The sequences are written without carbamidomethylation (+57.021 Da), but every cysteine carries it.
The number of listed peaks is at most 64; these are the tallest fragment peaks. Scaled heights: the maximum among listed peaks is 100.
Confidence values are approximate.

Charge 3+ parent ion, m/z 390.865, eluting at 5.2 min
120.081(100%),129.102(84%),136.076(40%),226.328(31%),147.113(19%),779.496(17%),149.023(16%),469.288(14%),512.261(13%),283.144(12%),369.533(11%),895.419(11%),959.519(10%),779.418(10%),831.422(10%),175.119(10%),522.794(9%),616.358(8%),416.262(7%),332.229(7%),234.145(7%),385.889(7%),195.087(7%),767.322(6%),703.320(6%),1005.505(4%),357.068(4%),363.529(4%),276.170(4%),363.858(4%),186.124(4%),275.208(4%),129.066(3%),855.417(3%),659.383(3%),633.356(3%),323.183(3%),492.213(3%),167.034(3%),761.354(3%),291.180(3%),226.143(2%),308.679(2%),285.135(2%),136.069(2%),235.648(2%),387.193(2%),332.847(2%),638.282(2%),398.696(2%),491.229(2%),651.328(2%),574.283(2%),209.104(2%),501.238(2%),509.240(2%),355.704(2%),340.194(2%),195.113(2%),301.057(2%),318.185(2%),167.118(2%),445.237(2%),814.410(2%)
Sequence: FKKEEQM(+15.99)SK (0.99)
Mods: oxidation on M7
Calculated mass: 1169.5751 Da
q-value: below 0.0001
Source protein: Acyl-coenzyme A thioesterase THEM4 (Them4, Q566R0)
Explained peaks: imm(F) = 120.08 | y1-H2O = 129.10 | y1 = 147.11 | y2 = 234.15 | b2 = 276.17 | p-CH4SO^3+ = 369.53 | b6-NH3^2+ = 387.19 | y4-CH4SO = 445.24 | y4-H2O = 491.23 | y4-NH3 = 492.21 | y4 = 509.24 | y8^2+ = 512.26 | y5-CH4SO = 574.28 | y5 = 638.28 | y6 = 767.32 | y7-CH4SO = 831.42 | y7 = 895.42 | y8-CH4SO = 959.52 | y8-H2O = 1005.51

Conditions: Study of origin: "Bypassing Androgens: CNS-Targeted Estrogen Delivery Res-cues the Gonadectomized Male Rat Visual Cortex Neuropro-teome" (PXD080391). The biological material was derived from Rattus norvegicus. Experimental condition: strain: Brown Norway; material: visual cortex. Digestion: trypsin. Note that the instrument was Orbitrap Exploris 480.